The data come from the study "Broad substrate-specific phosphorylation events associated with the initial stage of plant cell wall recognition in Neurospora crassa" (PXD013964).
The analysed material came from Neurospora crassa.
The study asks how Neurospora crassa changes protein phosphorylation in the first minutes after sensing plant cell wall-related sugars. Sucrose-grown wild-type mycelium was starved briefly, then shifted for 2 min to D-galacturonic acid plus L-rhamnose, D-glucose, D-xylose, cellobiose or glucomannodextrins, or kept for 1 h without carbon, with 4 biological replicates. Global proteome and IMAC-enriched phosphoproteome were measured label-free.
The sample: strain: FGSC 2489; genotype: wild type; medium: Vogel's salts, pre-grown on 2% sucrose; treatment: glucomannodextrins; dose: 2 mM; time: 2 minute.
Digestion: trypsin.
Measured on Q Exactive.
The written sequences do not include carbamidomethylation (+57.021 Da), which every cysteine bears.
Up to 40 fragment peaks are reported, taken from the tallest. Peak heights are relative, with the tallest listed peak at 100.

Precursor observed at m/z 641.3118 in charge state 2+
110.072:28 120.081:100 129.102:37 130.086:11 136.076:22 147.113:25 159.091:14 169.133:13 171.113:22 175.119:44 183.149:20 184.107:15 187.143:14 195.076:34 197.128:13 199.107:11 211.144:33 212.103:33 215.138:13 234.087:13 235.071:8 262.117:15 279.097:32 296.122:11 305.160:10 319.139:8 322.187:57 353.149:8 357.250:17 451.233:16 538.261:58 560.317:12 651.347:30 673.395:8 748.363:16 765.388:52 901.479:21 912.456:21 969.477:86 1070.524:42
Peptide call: NPTGFNISEFR (high)
PTMs: none; Elemental formula: C57H84N16O18; Bond coverage: 9 of 10; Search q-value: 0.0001
What each peak is: y1 175.119; y2 322.187; y3 451.233; y4 538.261; y5 651.347; y6 765.388; y7 912.456; y8 969.477; y9 1070.524; b2 212.103; y2-NH3 305.160; y6-NH3 748.363; b2-NH3 195.076; b3-NH3 296.122; b4-NH3 353.149; a2 184.107; internal-PT-CO 171.113; internal-PT 199.107; internal-FN 262.117; internal-GFN 319.139; immonium F 120.081